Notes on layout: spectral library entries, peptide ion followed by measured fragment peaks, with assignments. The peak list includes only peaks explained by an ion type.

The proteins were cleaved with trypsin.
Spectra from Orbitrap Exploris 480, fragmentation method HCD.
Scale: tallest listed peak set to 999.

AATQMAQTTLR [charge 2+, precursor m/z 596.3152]
```
820.439,999 (y7+)
689.398,866 (y6+)
618.360,297 (y5+)
948.498,290 (y8+)
230.115,284 (internal-TQ)
490.302,202 (y4+)
143.082,186 (b2+)
1049.545,148 (y9+)
465.747,146 (y8-H2O++)
931.470,119 (y8-NH3+)
115.087,115 (a2+)
244.130,98 (b3+)
516.273,96 (y9-H2O++)
354.178,91 (b4-H2O+)
175.120,87 (y1+)
212.104,86 (internal-TQ-H2O)
101.072,80 (imm(Q))
226.120,76 (b3-H2O+)
175.091,75 (internal-MA-CO)
803.413,73 (y7-NH3+)
389.253,71 (y3+)
203.085,67 (internal-MA)
587.308,53 (precursor-H2O++)
516.767,52 (y9-NH3++)
551.794,51 (y10-H2O++)
372.187,51 (b4+)
503.236,43 (b5+)
361.155,40 (internal-TQM)
485.220,37 (b5-H2O+)
601.333,34 (y5-NH3+)
672.374,33 (y6-NH3+)
173.094,31 (internal-AT)
343.146,30 (internal-TQM-H2O)
283.143,30 (internal-ATQ-H2O)
288.205,30 (y2+)
525.278,29 (y9++)
301.154,28 (internal-ATQ)
556.261,28 (b6-H2O+)
331.145,25 (internal-QMA)
432.195,25 (internal-ATQM)
336.691,24 (y6-NH3++)
```
Est. probability: 99%

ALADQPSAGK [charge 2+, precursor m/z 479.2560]
```
157.135,999 (a2+)
773.383,971 (y8+)
459.259,642 (y5+)
185.129,445 (b2+)
129.103,374 (y1-H2O+)
702.345,300 (y7+)
570.293,221 (y6-NH3+)
159.078,128 (internal-SA)
187.073,121 (internal-AD)
315.131,83 (internal-ADQ)
275.174,82 (y3+)
101.072,77 (imm(Q))
569.306,60 (y6-H2O+)
204.136,59 (y2+)
441.250,53 (y5-H2O+)
147.114,51 (y1+)
244.093,41 (internal-DQ)
130.087,34 (y1-NH3+)
256.168,33 (b3+)
300.156,31 (internal-LAD)
```
Est. probability: 99%

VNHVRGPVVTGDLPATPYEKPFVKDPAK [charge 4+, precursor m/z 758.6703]
```
844.462,999 (y15++)
616.334,916 (b12++)
901.512,596 (y8+)
315.204,579 (y3+)
430.249,455 (b8++)
710.396,371 (y12++ M+1)
672.879,349 (b13++)
129.103,340 (y1-H2O+)
479.786,328 (b9++)
709.894,296 (y12++)
958.557,279 (b9+)
1231.668,234 (b12+)
1037.553,226 (y19++)
987.029,209 (y18++)
760.419,207 (b7+)
274.105,199 (internal-TGD)
1418.779,192 (y12+)
169.099,175 (internal-PA)
859.491,170 (b8+)
270.147,165 (internal-PAT)
530.309,160 (b10++)
835.459,155 (y15-H2O++)
1344.738,155 (b13+)
563.315,143 (y15+++)
807.443,128 (b16++)
754.408,121 (precursor-NH3++++)
701.369,120 (y12-NH3++)
754.661,117 (precursor-NH3++++ M+1)
147.114,113 (y1+)
390.166,105 (internal-PYE)
607.823,97 (b12-NH3++)
756.921,93 (b15++)
380.716,91 (b7++)
894.484,88 (y25+++)
451.260,85 (y8++)
798.443,82 (b16-H2O++)
558.821,82 (b11++)
110.072,80 (imm(H))
141.103,76 (internal-PA-CO)
937.500,73 (b18++)
521.309,73 (b10-H2O++)
```
Est. probability: 99%

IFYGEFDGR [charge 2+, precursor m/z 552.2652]
```
843.368,999 (y7+)
680.303,537 (y6+)
233.166,508 (a2+)
120.081,384 (imm(F))
990.436,240 (y8+)
232.142,208 (y2+)
136.076,199 (imm(Y))
261.162,196 (b2+)
494.239,111 (y4+)
623.280,66 (y5+)
175.119,49 (y1+)
826.346,29 (y7-NH3+)
221.094,29 (internal-YG)
187.073,26 (internal-GE)
350.136,24 (internal-YGE)
347.170,23 (y3+)
```
Est. probability: 99%

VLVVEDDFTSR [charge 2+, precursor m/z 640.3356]
```
213.161,999 (b2+)
968.438,881 (y8+)
185.166,736 (a2+)
869.368,732 (y7+)
1067.509,671 (y9+)
312.230,271 (b3+)
740.325,256 (y6+)
120.082,201 (imm(F))
510.268,195 (y4+)
171.150,162 (internal-VV-CO)
625.297,154 (y5+)
199.146,95 (internal-VV)
175.121,83 (y1+)
1180.588,61 (y10+)
411.299,26 (b4+)
```
Est. probability: 99%